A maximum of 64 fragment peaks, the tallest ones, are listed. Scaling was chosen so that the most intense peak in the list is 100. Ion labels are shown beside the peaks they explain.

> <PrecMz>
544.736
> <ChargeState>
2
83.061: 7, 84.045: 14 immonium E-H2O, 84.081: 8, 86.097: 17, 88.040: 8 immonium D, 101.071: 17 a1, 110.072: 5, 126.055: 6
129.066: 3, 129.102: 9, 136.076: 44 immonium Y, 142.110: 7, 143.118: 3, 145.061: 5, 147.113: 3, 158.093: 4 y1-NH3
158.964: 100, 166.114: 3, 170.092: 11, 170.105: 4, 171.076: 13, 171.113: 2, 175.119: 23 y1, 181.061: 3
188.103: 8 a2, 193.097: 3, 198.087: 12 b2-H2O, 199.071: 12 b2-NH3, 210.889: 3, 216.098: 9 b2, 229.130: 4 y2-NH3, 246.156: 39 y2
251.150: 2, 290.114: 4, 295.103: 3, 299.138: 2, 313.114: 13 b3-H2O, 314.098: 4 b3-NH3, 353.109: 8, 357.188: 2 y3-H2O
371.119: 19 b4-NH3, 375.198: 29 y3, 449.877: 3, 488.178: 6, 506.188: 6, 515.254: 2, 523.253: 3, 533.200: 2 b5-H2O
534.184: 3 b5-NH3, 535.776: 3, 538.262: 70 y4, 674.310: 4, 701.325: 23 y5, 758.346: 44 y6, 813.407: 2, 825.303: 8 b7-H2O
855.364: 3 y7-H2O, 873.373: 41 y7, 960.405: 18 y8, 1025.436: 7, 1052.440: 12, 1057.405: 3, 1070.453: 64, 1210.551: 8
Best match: QSDGYYEAR
Conf.: 0.99
Mods: none
Formula: C46H65N13O18
Monoisotopic mass: 1087.4571 Da
Matched intensity: 57%
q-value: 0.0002
Organism: Candidatus Nitrosocaldus

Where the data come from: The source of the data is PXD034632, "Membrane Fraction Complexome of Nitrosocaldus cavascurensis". The sample was obtained from Candidatus Nitrosocaldus cavascurensis. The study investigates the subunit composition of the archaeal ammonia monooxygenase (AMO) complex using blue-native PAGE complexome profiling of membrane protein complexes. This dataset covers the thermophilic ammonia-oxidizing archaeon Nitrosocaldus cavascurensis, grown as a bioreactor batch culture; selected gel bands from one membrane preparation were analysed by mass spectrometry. Recorded for this sample: material: cell membrane fraction; medium: freshwater medium with 1 mM ammonium chloride and 1 mM pyruvate; setting: bioreactor batch culture at 68 °C, pH 7.0; extract: n-dodecyl-beta-D-maltoside solubilized membrane proteins, blue-native PAGE gel bands. Enzyme used for proteolysis: trypsin. Spectra were acquired on Q Exactive HF. Fragment peaks have been charge-reduced to 1+ wherever their charge could be determined.